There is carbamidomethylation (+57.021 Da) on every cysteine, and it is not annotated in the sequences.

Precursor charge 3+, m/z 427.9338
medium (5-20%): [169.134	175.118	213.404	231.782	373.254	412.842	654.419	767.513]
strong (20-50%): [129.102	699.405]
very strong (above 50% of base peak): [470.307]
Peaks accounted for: y4 at 470.31, b7 at 699.41, y1 at 175.12, y6 at 654.42, y3 at 373.25, y7 at 767.51
ID: IGTDKLALPVVR [99%]
Mods: none
Elemental formula: C58H104N16O16
Calculated mass: 1280.7816 Da
Error: -1.6 ppm
Share of listed intensity explained: 68%
Bond coverage: 6 of 11
Precursor neutral mass: 1280.780 Da
Stretches of unproven order: I1-K5

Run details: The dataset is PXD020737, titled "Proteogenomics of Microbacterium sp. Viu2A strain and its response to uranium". The sample material stems from Microbacterium sp. Sample conditions: strain: Viu2A. Proteins were proteolysed with trypsin. The data come from Q Exactive HF.